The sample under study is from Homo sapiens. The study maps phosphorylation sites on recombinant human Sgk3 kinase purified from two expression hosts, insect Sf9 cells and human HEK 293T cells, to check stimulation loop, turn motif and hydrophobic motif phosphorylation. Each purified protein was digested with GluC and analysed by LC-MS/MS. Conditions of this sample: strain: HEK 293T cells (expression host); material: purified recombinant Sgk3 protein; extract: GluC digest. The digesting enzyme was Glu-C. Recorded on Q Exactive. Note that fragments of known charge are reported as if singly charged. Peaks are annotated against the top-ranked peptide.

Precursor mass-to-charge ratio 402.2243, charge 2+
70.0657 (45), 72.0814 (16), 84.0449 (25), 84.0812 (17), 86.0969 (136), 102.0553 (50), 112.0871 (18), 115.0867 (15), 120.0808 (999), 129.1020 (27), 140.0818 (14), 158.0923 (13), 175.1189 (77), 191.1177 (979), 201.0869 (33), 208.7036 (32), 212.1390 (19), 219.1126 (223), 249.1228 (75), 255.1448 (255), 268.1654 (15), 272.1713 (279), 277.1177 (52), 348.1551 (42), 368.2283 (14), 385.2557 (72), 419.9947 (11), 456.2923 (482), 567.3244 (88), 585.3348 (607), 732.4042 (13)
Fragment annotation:
* 70.0657 = immonium P
* 84.0449 = immonium E-H2O
* 86.0969 = immonium L/I
* 102.0553 = immonium E
* 112.0871 = immonium R-NH3
* 120.0808 = immonium F
* 158.0923 = y(1)-NH3
* 175.1189 = y(1)
* 191.1177 = a(2)
* 201.0869 = int(EA)
* 219.1126 = b(2)
* 249.1228 = int(FE-CO)
* 255.1448 = y(2)-NH3
* 272.1713 = y(2)
* 277.1177 = int(FE)
* 348.1551 = b(3)
* 368.2283 = y(3)-NH3
* 385.2557 = y(3)
* 456.2923 = y(4)
* 567.3244 = y(5)-H2O
* 585.3348 = y(5)
* 732.4042 = y(6)
Peptide call: AFEAIPR (very likely, 90%)
Monoisotopic mass: 802.4337 Da; Precursor error: +0.4 ppm; Bonds covered: 6 of 6; Order not shown by the fragments: none